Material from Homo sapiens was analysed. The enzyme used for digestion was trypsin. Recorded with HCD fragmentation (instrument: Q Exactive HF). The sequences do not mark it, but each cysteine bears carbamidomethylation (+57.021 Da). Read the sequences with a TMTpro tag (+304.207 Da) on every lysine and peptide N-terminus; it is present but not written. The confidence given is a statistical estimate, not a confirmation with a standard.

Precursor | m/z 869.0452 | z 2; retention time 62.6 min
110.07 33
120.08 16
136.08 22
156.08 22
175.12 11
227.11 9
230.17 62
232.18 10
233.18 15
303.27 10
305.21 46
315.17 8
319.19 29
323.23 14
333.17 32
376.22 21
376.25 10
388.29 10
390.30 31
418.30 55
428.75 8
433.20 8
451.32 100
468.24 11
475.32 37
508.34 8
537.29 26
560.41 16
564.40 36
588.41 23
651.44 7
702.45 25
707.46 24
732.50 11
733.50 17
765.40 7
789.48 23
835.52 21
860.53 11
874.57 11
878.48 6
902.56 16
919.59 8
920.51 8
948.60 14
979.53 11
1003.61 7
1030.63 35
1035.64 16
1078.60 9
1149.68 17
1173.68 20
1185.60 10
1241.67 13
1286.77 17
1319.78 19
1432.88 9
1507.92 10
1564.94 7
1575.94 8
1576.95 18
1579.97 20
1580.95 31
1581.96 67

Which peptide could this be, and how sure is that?
LGINSLQE(me)LK, probability 90%

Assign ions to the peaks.
305.21 [whole tag]; 315.17 [internal INS]; 390.30 [a1]; 418.30 [b1]; 451.32 [y1]; 475.32 [b2]; 560.41 [a3]; 564.40 [y2]; 588.41 [b3]; 702.45 [b4]; 707.46 [y3]; 789.48 [b5]; 835.52 [y4]; 860.53 [prec-NH3++]; 874.57 [a6]; 902.56 [b6]; 948.60 [y5]; 1030.63 [b7]; 1035.64 [y6]; 1149.68 [y7]; 1173.68 [b8]; 1286.77 [b9]; 1319.78 [y9]

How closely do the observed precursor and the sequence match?
Theoretical m/z = 869.0419, thus error = +3.8 ppm.

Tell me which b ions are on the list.
b1, b2, b3, b4, b5, b6, b7, b8 and b9.

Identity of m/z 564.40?
It is y2 at m/z 564.40: the last 2 residues (LK), charge 1+.

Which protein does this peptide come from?
Tumor protein D52 (TPD52, P55327), residues 111 to 120.